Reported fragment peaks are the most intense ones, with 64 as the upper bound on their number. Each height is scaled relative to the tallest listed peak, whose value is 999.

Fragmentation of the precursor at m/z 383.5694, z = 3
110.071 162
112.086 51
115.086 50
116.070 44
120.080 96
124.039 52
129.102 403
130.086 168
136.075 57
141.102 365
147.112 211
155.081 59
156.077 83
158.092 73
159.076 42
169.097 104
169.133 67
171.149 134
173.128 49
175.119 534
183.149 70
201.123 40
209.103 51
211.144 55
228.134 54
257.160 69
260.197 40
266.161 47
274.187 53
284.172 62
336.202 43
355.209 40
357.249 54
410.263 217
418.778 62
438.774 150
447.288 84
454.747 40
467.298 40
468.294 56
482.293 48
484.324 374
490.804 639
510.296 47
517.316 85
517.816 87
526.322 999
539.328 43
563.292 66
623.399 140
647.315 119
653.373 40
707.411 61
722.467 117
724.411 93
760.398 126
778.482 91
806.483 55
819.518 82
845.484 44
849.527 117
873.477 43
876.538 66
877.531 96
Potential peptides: {"PASGPVRPIVR": 0.99}
Modifications: none
Monoisotopic mass: 1147.6826 Da
Cleavages seen: 7 of 10
From protein: 60S ribosomal protein L13 (RPL13, A0A6J2EXQ1)
Protein's organism: Zalophus californianus
Precursor neutral mass: 1147.686 Da
Order not fixed by the main ion series: P5-R7, P8-I9
Assignments:
526.322	y10 2+
490.804	y9 2+
175.119	y1
484.324	y4
141.102	a2
410.263	y7-NH3 2+
438.774	y8-NH3 2+
623.399	y5-NH3
722.467	y6-NH3
169.097	b2
517.816	y10-H2O 2+ iso1
517.316	y10-H2O 2+
447.288	y8 2+
819.518	y7-NH3
158.092	y1-NH3
183.149	PI-CO internal
257.160	y2-NH3
876.538	y8-NH3
418.778	y7 2+
155.081	GP internal
211.144	PI internal
228.134	a3
274.187	y2
112.086	Imm-R-NH3
482.293	y9-NH3 2+
159.076	AS internal
467.298	y4-NH3

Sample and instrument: organism=Zalophus californianus. The sample: material: cerebrospinal fluid; setting: stranded animals in rehabilitation, collected post-mortem. The proteins were cleaved with trypsin. Measurements were performed with Orbitrap Fusion Lumos as the instrument.